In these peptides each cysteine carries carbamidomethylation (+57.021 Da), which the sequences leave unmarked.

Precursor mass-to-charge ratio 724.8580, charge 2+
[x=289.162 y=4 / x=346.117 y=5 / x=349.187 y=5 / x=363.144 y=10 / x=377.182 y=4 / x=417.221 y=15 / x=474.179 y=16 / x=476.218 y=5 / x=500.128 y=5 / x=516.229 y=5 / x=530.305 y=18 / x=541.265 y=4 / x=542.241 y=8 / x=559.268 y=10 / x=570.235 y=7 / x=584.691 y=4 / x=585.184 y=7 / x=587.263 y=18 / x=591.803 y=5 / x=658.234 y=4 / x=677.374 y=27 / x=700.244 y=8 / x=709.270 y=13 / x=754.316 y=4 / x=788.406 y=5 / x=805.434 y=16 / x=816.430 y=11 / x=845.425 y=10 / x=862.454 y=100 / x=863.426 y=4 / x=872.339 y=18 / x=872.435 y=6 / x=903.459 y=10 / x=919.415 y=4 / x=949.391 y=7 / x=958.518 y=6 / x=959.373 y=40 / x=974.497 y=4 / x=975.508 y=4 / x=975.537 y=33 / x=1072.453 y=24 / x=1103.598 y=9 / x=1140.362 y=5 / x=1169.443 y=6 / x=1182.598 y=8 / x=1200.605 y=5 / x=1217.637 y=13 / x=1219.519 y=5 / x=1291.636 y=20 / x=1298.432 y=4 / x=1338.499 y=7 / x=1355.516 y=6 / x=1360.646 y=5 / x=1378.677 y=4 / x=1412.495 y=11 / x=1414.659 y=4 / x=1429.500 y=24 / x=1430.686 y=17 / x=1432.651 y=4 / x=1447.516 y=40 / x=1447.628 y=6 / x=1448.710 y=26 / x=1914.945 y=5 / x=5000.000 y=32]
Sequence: ACNQLGQFLQNR 99%
PTMs: only the fixed ones; Theoretical neutral mass: 1447.6990 Da; Mass error: +1.7 ppm; Explained intensity: 45%; Bond coverage: 9 of 11; Stretches of unproven order: A1-C2, N11-R12
Fragment ions: 289.16 is y2+, 346.12 is b3+, 417.22 is y3+, 474.18 is b4+, 530.31 is y4+, 559.27 is a5+, 570.24 is b5-NH3+, 587.26 is b5+, 677.37 is y5+, 788.41 is y6-NH3+, 805.43 is y6+, 845.43 is y7-NH3+, 862.45 is y7+, 919.42 is b8+, 958.52 is y8-NH3+, 975.54 is y8+, 1103.60 is y9+, 1200.61 is y10-NH3+, 1217.64 is y10+, 1360.65 is y11-NH3+, 1448.71 is precursor+

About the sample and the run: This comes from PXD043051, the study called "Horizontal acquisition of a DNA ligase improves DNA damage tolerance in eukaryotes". Sample from Adineta vaga. Protein cleavage by trypsin. Mass spectrometer used: timsTOF Pro.